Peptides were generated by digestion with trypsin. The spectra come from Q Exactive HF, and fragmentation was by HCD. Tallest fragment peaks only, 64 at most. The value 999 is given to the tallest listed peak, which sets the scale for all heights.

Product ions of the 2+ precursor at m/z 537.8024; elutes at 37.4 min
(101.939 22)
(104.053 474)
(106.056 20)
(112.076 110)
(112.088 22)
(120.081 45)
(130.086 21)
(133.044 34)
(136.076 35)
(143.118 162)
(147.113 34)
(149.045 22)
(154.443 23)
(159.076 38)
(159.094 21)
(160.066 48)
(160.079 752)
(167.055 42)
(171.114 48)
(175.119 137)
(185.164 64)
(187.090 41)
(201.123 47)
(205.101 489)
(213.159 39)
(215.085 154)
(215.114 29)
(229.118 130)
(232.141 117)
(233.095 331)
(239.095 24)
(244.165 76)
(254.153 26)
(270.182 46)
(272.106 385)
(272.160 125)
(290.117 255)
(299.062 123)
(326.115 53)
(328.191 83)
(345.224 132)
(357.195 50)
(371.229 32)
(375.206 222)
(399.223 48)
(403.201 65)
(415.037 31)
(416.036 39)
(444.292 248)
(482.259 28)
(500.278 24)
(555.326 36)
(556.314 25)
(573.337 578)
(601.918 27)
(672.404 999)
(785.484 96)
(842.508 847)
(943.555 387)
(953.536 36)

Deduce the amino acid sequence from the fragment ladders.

The precursor m/z of 537.8024 at charge 2+ translates to a neutral mass of 1073.590 Da.

y series (read from the C-terminus; start 19.018, water plus a proton):
y1 175.119: +156.101 = R
y2 232.141: +57.022 = G
y3 345.224: +113.083 = L/I
y4 444.292: +99.068 = V
y5 573.337: +129.045 = E
y6 672.404: +99.067 = V
y7 785.484: +113.080 = L/I
y8 842.508: +57.024 = G
y9 943.555: +101.047 = T
From the last y ion to the whole peptide (MH+): 131.04 = M

b-ion ladder, read starting at the N-terminus, from a single proton (1.007):
b2 233.095: +232.088 = possibly M + T (order not shown)
b3 290.117: +57.022 = G
b4 403.201: +113.084 = L/I

This spectrum was matched to MTGIVEVIGR, which has a computed mass of 1073.590 Da. Note that the steps do not separate L from I.

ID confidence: 99%
Annotated peaks:
  104.053 imm(M)
  112.088 imm(R-NH3)
  143.118 GI-CO internal
  159.076 TG internal
  171.114 GI internal
  175.119 y1
  185.164 IV-CO internal
  201.123 VE-CO internal
  205.101 a2
  213.159 IV internal
  215.085 b2-H2O
  215.114 y2-NH3
  229.118 VE internal
  232.141 y2
  233.095 b2
  270.182 GIV internal
  272.106 b3-H2O
  272.160 TGI internal
  290.117 b3
  328.191 y6-NH3 2+
  345.224 y3
  371.229 TGIV internal
  375.206 a4
  399.223 GIVE internal
  403.201 b4
  444.292 y4
  555.326 y5-H2O
  556.314 y5-NH3
  573.337 y5
  672.404 y6
  785.484 y7
  842.508 y8
  943.555 y9